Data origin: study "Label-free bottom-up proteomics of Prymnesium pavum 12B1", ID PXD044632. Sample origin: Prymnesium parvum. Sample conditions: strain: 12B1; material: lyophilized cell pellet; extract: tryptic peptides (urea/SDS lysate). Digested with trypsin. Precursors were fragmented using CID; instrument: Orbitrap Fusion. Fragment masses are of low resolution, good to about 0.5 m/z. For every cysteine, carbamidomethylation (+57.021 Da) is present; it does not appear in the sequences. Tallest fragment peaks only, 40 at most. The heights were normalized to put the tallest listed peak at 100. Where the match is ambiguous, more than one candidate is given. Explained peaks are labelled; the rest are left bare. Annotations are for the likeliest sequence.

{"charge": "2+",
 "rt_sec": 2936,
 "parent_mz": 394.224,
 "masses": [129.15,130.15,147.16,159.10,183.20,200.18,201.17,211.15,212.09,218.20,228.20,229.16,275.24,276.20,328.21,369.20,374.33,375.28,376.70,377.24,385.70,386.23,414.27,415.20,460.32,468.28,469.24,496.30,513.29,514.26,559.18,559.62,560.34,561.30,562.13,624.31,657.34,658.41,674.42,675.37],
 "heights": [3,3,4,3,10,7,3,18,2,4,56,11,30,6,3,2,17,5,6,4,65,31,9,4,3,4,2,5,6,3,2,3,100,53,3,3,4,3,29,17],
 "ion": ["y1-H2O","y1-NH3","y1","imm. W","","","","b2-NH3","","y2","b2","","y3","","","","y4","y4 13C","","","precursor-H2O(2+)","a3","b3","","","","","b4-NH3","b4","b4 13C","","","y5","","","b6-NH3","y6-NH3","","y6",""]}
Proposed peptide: LNWVGAK
Confidence: 99%
Chemical formula: C37H58N10O9; Monoisotopic mass: 786.4388 Da; Intensity explained: 73%; Cleavages seen: 6 of 6; Source protein: Nucleoside-diphosphate kinase (AB1Y20_013853, A0AB34IGK2); Residues: 162-168; Taxon: Prymnesium parvum; Neutral mass: 786.433 Da; Order not shown by the fragments: none